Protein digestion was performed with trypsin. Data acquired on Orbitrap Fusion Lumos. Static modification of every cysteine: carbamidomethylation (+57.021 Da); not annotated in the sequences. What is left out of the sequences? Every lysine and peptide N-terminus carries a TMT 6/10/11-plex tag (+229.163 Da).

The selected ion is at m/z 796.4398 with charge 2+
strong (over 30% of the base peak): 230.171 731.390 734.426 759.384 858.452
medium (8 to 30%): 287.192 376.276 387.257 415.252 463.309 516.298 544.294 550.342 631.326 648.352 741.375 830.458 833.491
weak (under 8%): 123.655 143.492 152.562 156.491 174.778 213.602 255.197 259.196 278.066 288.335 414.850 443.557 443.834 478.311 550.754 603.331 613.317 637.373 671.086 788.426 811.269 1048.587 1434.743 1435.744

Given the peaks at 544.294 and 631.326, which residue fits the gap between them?
Difference 87.032, in line with serine (S) (residue mass 87.032).

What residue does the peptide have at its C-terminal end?
Residue: lysine (K).

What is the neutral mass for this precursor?
1590.865 Da, calculated as (m/z − 1.00728) × 2.

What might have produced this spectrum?
1. GQESQVPSSSK - firm

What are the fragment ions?
230.171 [whole tag]; 259.196 [a1]; 287.192 [b1]; 376.276 [y1]; 387.257 [a2]; 415.252 [b2]; 463.309 [y2]; 516.298 [a3]; 544.294 [b3]; 550.342 [y3]; 603.331 [a4]; 613.317 [b4-H2O]; 631.326 [b4]; 637.373 [y4]; 731.390 [a5]; 734.426 [y5]; 741.375 [b5-H2O]; 759.384 [b5]; 830.458 [a6]; 833.491 [y6]; 858.452 [b6]; 1048.587 [y8]

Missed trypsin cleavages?
It has none.

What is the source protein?
Protein phosphatase 1 regulatory subunit 12C (Ppp1r12c, Q3UMT1), residues 333 to 343.